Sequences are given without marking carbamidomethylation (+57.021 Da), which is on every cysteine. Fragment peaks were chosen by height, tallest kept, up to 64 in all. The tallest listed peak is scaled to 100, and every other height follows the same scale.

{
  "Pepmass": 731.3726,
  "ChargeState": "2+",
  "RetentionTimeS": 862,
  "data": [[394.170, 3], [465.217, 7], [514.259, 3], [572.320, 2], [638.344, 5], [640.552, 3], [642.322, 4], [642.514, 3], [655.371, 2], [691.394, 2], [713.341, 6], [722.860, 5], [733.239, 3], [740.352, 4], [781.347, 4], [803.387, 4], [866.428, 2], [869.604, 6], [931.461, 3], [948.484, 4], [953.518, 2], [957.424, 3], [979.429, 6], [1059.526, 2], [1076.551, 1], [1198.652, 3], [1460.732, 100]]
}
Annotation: 394.170 (y3), 465.217 (y4), 514.259 (b5), 638.344 (y11^2), 642.322 (b6), 691.394 (y6), 722.860 (parent-NH3^2), 803.387 (y7-NH3), 866.428 (b8-H2O), 931.461 (y8-NH3), 948.484 (y8), 1059.526 (y9-NH3), 1076.551 (y9)
Best match: DAAKQQELIASCK
Confidence: 99%
Chemical formula: C60H104N18O22S | Monoisotopic mass: 1460.7293 Da | Error: +0.9 ppm | Intensity explained: 24% | Backbone bonds with an ion: 7 of 12 | Species: Chlamydomonas reinhardtii

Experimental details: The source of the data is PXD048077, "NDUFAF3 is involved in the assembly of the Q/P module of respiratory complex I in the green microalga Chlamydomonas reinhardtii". Species sampled: Chlamydomonas reinhardtii. The proteins were cleaved with trypsin. The measurements were made on Q Exactive.